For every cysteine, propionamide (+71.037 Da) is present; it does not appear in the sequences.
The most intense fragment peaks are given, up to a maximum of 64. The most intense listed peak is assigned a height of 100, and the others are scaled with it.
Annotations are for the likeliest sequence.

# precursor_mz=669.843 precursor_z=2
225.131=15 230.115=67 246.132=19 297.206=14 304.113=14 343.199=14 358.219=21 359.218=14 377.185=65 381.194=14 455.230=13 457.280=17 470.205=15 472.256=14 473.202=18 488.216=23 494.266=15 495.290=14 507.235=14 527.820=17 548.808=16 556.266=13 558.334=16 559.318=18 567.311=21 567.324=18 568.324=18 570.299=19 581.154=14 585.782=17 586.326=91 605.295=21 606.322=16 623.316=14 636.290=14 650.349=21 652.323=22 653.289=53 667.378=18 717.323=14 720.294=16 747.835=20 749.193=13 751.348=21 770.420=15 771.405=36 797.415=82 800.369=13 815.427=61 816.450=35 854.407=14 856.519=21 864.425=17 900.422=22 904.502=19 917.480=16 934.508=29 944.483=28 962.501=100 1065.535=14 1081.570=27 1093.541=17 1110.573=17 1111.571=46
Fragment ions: 962.50 is b(8), 586.33 is b(5), 797.42 is b(7)-H2O, 230.12 is y(2), 377.19 is y(3), 815.43 is b(7), 934.51 is a(8), 944.48 is b(8)-H2O, 358.22 is b(3), 568.32 is b(5)-H2O, 457.28 is b(4), 558.33 is a(5)
What it could be:
1. FPLVEQTFFPN, 0.99
Share of listed intensity explained: 38%; Bond coverage: 6 of 10; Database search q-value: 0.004; Taxon: Homo sapiens; Measured neutral mass: 1337.671 Da; Specificity: one end was not made by the enzyme

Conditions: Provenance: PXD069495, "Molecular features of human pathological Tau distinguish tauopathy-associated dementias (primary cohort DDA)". Sample source (organism): Homo sapiens. The sample: material: cerebral cortex; clinical group: chronic traumatic encephalopathy; extract: sarkosyl-insoluble fraction. Digestion was done with trypsin. MS/MS acquired on timsTOF Pro.